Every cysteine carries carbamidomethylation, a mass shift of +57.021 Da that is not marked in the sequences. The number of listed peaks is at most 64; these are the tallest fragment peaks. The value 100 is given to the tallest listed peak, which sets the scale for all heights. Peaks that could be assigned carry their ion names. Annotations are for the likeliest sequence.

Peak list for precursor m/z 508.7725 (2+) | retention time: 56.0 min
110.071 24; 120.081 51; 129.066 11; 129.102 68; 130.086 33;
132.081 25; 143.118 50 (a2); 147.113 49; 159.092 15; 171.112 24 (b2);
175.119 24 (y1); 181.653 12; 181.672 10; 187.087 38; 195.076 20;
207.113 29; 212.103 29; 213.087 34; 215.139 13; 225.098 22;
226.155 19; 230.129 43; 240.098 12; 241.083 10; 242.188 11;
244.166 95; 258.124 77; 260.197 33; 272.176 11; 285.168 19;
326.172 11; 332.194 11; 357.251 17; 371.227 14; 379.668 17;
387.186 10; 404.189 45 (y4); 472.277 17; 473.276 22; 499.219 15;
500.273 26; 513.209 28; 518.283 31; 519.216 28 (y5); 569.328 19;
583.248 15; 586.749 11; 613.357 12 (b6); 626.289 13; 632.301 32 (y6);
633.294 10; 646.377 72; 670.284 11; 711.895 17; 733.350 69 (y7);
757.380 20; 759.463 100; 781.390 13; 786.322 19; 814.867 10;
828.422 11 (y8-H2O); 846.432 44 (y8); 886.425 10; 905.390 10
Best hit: AVLTLDGGDR
Certainty: 0.99
Modified residues: none
Elemental formula: C42H73N13O16
Monoisotopic mass: 1015.5298 Da
Matched intensity: 20%
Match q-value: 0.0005
Species: Mycobacterium tuberculosis
Residues the ladder does not order: A1-V2, G7-D9

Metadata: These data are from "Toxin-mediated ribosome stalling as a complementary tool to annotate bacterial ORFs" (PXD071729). The biological material was derived from Mycobacterium tuberculosis H37Rv. Enzymatic digestion was performed using trypsin. Data were collected on Orbitrap Eclipse.